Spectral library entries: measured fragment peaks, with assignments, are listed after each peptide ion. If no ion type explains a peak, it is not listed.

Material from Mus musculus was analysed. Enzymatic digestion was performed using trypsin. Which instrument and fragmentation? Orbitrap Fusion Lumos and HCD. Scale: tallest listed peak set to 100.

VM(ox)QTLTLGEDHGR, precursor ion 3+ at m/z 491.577
- 670.29|100 = y6
- 110.07|78 = immonium H
- 884.42|55 = y8
- 369.20|48 = y3
- 783.37|47 = y7
- 392.19|43 = y7++
- 247.11|36 = b2
- 375.17|30 = b3
- 549.78|28 = y10++
Estimated probability: 0.99

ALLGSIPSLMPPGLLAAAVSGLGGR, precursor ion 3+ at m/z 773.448
- 668.39|100 = y15++
- 546.30|61 = y6
- 787.44|57 = y9
- 716.40|53 = y8
- 858.48|51 = y10
- 459.27|51 = y5
- 645.37|43 = y7
- 537.34|32 = b6-H2O
- 424.26|23 = b5-H2O
- 555.35|23 = b6
- 965.55|23 = b10-H2O
- 1335.77|23 = y15
- 365.22|17 = internal PPGL
- 971.56|17 = y11
- 1238.72|16 = y14
- 289.16|16 = y3
- 478.30|15 = internal PPGLL
- 549.34|13 = internal PPGLLA
- 442.27|13 = b5
- 157.13|12 = a2
- 185.13|12 = b2
- 984.56|11 = b10 13C
- 298.17|11 = internal SIP
- 252.13|10 = internal PPG
- 983.56|9 = b10
- 527.36|9 = a6
- 1347.77|9 = b14
- 1234.69|8 = b13
- 414.27|8 = a5
- 834.51|7 = b9-H2O
- 337.22|7 = b4-H2O
- 634.39|7 = b7-H2O
Estimated probability: 0.99